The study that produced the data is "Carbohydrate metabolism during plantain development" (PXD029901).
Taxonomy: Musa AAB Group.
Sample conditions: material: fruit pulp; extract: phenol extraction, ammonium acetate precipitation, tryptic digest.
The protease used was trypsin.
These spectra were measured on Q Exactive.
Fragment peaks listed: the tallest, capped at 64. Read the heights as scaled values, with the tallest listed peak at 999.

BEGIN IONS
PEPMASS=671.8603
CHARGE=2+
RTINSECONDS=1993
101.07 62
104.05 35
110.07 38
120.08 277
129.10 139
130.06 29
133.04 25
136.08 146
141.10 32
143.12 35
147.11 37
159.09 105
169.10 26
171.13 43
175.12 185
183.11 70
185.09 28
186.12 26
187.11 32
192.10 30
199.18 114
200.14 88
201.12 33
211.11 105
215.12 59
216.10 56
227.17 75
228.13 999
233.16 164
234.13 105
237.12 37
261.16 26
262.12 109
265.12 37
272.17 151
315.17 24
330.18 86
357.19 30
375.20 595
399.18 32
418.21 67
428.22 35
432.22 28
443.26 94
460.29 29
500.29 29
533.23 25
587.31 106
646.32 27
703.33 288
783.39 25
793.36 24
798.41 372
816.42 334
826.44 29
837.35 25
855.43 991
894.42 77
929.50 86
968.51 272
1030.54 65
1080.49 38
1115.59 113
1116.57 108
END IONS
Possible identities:
  INFIGPNPDSIR [0.99]
Modified residues: none
Monoisotopic mass: 1341.7041 Da
Precursor error: +1.4 ppm
Matched intensity: 60%
Measured neutral mass: 1341.706 Da
Stretches of unproven order: I1-N2, P6-N7, P8-I11
Fragment ions:
175.12  y1 +R
587.31  y5
798.41  y7 +PN
855.43  y8 +G
428.22  y8++
968.51  y9 +I
1115.59  y10 +F
228.13  b2 +IN
375.20  b3 +F
211.11  b2-NH3
357.19  b3-H2O
200.14  a2
183.11  internal-SI-H2O
201.12  internal-SI
233.16  internal-FI-CO
261.16  internal-FI
262.12  internal-NF
120.08  immonium F